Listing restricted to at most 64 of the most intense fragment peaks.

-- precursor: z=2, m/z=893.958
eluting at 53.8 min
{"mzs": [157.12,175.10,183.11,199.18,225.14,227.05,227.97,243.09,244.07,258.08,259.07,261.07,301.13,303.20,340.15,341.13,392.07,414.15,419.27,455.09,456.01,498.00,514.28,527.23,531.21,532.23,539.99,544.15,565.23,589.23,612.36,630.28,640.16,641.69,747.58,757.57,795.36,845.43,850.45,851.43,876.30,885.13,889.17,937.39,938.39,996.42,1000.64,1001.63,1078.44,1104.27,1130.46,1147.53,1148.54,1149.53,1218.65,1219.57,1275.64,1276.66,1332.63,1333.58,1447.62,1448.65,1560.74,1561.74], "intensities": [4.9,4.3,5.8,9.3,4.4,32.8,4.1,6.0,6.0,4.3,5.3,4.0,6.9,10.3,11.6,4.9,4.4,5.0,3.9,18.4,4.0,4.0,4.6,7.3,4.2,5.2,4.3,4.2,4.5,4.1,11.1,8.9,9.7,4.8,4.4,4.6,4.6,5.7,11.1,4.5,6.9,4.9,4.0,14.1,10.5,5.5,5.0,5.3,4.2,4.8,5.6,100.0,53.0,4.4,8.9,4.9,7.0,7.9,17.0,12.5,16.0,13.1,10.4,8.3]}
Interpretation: PELDGGAPLSGYVVEQR
Match probability: 90%
Next best: none close
Monoisotopic mass: 1785.8897 Da; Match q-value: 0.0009; Protein: Titin (TTN, Q8WZ42); Protein positions: 30783-30799; Neutral mass: 1785.901 Da
What each peak is: 157.12 y(1)-H2O, 175.10 y(1), 199.18 a(2), 227.05 b(2), 303.20 y(2), 340.15 b(3), 414.15 y(3)-H2O, 455.09 b(4), 456.01 b(4) M+1, 514.28 y(4)-NH3, 531.21 y(4), 612.36 y(5)-H2O or a(7), 630.28 y(5), 640.16 b(7), 845.43 y(16)^2+, 850.45 y(7) or b(9), 937.39 y(8) or b(10), 1130.46 y(10)-NH3, 1147.53 y(10), 1148.54 y(10) M+1, 1218.65 y(11), 1219.57 y(11) M+1, 1275.64 y(12), 1332.63 y(13), 1333.58 y(13) M+1, 1447.62 y(14), 1448.65 y(14) M+1, 1560.74 y(15), 1561.74 y(15) M+1

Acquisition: The biological source of the sample is Homo sapiens. Label-free proteomic profiling of healthy human skeletal muscle biopsies from two groups, to describe molecular differences in muscle under physiological conditions. The proteomes of the two groups were compared as part of a combined morphological, transcriptomic and proteomic study. Recorded for this sample: material: skeletal muscle biopsy; clinical group: healthy (no neuromuscular disorder); extract: whole tissue protein lysate, tryptic digest. Protease for the digest: trypsin. The spectra come from Orbitrap Fusion Lumos, and fragmentation was by HCD. Fragments were measured at unit resolution, so match them within 0.5 m/z.